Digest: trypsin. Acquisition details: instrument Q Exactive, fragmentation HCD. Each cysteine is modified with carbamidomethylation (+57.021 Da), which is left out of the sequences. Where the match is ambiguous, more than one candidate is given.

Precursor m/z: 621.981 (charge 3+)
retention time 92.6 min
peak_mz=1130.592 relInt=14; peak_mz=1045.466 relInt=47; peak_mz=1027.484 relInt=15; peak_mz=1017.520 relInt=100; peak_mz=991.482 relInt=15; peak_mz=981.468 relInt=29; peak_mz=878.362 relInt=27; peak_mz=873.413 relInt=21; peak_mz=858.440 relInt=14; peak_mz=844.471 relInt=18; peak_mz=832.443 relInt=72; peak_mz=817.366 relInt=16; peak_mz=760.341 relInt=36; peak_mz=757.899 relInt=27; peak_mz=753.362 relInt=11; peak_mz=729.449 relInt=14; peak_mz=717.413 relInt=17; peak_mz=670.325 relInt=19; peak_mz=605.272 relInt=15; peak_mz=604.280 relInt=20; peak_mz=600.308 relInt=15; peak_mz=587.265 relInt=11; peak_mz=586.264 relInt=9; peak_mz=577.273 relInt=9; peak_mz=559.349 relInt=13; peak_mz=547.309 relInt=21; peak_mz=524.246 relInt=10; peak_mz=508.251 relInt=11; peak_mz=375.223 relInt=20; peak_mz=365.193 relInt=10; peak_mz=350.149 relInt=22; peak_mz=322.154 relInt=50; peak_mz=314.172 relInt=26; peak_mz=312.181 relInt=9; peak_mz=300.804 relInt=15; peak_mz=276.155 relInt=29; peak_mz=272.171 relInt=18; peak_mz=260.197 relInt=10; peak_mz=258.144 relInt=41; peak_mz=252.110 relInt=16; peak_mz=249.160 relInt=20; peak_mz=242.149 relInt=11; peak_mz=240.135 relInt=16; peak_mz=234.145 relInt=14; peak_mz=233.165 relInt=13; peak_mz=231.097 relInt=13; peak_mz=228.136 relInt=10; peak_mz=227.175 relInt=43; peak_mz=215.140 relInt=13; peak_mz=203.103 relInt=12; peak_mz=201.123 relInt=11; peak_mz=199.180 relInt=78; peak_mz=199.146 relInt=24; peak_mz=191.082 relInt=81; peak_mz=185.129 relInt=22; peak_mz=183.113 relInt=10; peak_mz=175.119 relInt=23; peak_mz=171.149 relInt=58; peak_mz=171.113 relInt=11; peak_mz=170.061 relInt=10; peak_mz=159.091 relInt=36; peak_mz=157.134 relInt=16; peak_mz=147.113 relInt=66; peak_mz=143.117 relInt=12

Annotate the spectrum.
147.113 -> y1+, 276.155 -> y2+, 375.223 -> y3+, 559.349 -> y5+, 729.449 -> y7+, 844.471 -> y8+, 757.899 -> y13++, 350.149 -> b2+, 258.144 -> y2-H2O+, 322.154 -> a2+, 242.149 -> int. GIA, 524.246 -> int. KEEH, 159.091 -> imm. W

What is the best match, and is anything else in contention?
* YWKEEHFN[+0.9840]GIALVEK | secure, 98%